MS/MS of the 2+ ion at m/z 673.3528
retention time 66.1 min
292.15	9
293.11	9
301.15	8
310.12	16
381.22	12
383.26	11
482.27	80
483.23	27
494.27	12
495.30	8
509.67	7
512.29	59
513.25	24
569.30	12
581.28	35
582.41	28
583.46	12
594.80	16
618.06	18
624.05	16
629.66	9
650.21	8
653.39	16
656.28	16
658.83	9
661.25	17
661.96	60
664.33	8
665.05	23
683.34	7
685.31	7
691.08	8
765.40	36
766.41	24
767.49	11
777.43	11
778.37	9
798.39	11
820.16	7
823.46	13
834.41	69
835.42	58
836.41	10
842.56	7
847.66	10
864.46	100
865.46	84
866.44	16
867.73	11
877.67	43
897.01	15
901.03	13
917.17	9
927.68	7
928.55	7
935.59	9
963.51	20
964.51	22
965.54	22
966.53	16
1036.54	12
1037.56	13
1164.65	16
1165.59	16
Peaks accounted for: 292.15 y2-H2O, 293.11 y2-NH3, 310.12 y2, 381.22 y3, 383.26 b4, 482.27 y4, 483.23 y4 13C, 494.27 b5-H2O, 512.29 b5, 513.25 b5 13C, 569.30 b6, 581.28 y5, 664.33 p-H2O++, 765.40 b8, 777.43 y7, 834.41 y8, 864.46 b9, 963.51 y9, 1036.54 b11, 1164.65 b12
Rank 1: ITPAEGPVVTAQY [confident, 99%]
Mods: none
Theoretical neutral mass: 1344.6925 Da
Precursor mass error: -1.1 ppm
Share of listed intensity explained: 43%
Cleavages seen: 8 of 12
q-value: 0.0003
From protein: Kininogen-1 (KNG1, P01042)
Taxon: Homo sapiens
Measured neutral mass: 1344.691 Da
Specificity: one end was not made by the enzyme

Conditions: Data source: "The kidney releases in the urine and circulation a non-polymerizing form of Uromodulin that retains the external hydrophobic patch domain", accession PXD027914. The material is from Homo sapiens. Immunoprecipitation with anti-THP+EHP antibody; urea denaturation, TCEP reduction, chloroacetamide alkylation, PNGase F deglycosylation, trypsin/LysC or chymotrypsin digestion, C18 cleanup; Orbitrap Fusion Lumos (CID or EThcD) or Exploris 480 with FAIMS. Experimental condition: method: Orbitrap Fusion Lumos, chymotrypsin digest, CID. The peptides come from proteins digested with chymotrypsin. How were the ions fragmented? By CID. MS2 resolution: low (0.5 m/z tolerance).